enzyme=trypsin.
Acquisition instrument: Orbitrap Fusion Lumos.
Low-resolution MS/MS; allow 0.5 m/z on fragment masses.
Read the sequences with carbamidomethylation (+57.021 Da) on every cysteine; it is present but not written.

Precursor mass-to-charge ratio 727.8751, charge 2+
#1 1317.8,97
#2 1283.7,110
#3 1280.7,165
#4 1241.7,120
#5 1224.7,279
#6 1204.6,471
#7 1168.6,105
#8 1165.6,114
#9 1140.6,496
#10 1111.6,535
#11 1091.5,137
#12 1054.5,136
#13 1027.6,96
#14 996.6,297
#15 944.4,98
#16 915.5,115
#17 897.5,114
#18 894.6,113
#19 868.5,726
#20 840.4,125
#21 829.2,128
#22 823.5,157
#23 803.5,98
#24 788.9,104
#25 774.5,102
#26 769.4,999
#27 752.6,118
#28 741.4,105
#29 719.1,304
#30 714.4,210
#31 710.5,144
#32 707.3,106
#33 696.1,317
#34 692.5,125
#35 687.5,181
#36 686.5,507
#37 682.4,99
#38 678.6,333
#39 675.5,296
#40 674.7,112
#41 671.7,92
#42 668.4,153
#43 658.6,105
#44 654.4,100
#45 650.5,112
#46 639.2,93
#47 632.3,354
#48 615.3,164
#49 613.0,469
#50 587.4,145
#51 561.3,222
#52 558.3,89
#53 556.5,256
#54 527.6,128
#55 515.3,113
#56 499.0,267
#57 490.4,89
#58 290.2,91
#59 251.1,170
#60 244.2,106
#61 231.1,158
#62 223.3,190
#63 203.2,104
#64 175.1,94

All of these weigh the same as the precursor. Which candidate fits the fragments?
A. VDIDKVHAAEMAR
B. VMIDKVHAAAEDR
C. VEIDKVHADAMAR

The answer is B, VMIDKVHAAAEDR. Matched b and y ion counts: 3 for A, 21 for B and 3 for C.

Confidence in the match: confident, 99%
Fragment assignments:
* 175.1 = y1
* 290.2 = y2
* 490.4 = y4
* 561.3 = y5
* 632.3 = y6
* 769.4 = y7
* 868.5 = y8
* 996.6 = y9
* 499.0 = y9(2+)
* 1111.6 = y10
* 556.5 = y10(2+)
* 1224.7 = y11
* 613.0 = y11(2+)
* 678.6 = y12(2+)
* 231.1 = b2
* 587.4 = b5
* 686.5 = b6
* 823.5 = b7
* 894.6 = b8
* 1165.6 = b11
* 1280.7 = b12
* 615.3 = y6-NH3
* 668.4 = b6-H2O
* 203.2 = a2
* 719.1 = precursor-H2O(2+)
* 687.5 = b6+i